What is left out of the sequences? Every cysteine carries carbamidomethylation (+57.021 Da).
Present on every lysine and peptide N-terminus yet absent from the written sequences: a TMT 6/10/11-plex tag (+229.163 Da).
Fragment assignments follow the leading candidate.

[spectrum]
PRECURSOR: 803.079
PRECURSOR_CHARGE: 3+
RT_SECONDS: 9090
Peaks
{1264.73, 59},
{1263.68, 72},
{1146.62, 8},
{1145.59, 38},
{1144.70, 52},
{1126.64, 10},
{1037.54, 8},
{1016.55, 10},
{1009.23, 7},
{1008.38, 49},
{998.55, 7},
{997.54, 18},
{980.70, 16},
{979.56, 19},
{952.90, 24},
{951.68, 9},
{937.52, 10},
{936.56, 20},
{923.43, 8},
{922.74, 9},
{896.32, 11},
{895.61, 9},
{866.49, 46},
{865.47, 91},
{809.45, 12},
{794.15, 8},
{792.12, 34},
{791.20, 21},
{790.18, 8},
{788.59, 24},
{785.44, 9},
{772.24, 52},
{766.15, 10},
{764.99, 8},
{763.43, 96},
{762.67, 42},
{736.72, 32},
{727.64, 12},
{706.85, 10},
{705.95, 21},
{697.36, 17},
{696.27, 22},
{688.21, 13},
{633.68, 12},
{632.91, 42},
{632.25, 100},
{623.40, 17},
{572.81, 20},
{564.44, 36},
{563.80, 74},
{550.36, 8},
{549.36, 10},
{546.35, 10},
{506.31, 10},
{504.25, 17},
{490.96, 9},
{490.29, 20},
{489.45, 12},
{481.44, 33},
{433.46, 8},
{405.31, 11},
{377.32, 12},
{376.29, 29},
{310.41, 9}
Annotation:
* 506.31 = y4
* 865.47 = y7
* 433.46 = y7++
* 936.56 = y8
* 1037.54 = y9
* 1263.68 = y11
* 632.25 = y11++
* 705.95 = y12++
* 549.36 = b3
* 696.27 = b4
* 809.45 = b5
* 997.54 = b7
* 1144.70 = b8
* 736.72 = b11++
* 772.24 = b12++
* 951.68 = b15++
* 1126.64 = b8-H2O
* 727.64 = b11-H2O++
* 979.56 = y17++ or b7-H2O
* 866.49 = y7 iso1
* 937.52 = y8 iso1
* 998.55 = b7 iso1
* 1145.59 = b8 iso1
* 1264.73 = y11 iso1
Top candidate: GYVFLSTFPQ[+0.9840]TAPYVEMAR
ID confidence: probable, 90%
Modified residues: deamidation on Q10; Chemical formula: C110[13C]4H168N23[15N]O31S; Intensity explained: 47%; From protein: Reticulon domain-containing protein (PAPYR_5710, A0ABQ8UGZ4); Position in protein: 183-201; Taxon: Paratrimastix pyriformis; Neutral mass: 2406.215 Da

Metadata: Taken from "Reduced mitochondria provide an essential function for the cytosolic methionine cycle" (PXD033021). Sample from Paratrimastix pyriformis. Conditions of this sample: material: cells; tmt channels: differential centrifugation subcellular fractions (LOPIT). Protease for the digest: trypsin. Which instrument and fragmentation? Orbitrap Fusion and CID. Fragments were measured at unit resolution, so match them within 0.5 m/z.